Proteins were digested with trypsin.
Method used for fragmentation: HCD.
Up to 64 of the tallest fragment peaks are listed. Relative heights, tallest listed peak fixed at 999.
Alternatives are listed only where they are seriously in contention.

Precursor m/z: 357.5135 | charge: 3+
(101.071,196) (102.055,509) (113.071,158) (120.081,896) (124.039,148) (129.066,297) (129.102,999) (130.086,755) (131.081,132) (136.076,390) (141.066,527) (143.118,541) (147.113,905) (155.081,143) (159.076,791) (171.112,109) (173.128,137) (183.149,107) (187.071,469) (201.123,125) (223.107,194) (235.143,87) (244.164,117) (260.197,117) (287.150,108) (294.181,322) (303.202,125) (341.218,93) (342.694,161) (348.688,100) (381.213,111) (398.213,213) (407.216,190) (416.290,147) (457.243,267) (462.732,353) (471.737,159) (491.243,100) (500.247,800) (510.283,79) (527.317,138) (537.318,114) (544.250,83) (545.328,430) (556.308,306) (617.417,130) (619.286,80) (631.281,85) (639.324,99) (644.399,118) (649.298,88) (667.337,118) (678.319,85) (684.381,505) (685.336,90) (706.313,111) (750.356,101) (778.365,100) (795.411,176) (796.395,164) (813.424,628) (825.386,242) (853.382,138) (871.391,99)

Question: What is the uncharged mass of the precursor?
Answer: The expression (m/z − 1.00728) × 3 evaluates to 1069.519 Da.

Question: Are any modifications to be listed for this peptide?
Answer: No, none to report.

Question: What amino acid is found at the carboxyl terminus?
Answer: It is lysine (K).

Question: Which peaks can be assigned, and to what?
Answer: 147.113 = y1 +K | 294.181 = y2 +F | 381.213 = y3 +S | 537.318 = y4 +R | 684.381 = y5 +F | 342.694 = y5++ | 813.424 = y6 +E | 407.216 = y6++ | 471.737 = y7++ +E | 500.247 = y8++ +G | 129.066 = b2 +AG | 129.102 = y1-H2O | 130.086 = y1-NH3 | 795.411 = y6-H2O | 796.395 = y6-NH3 | 398.213 = y6-H2O++ | 462.732 = y7-H2O++ | 491.243 = y8-H2O++ | 101.071 = a2 | 159.076 = int. GE-CO | 187.071 = int. GE | 102.055 = Imm-E | 120.081 = Imm-F

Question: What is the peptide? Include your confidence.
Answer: AGEEFRSFK [confident]

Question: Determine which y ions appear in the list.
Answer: y1, y2, y3, y4, y5, y6, y7 and y8.

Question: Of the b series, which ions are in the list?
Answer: b2.

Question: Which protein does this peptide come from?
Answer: Nucleolar protein 10 (NOL10, Q9BSC4), residues 597 to 605.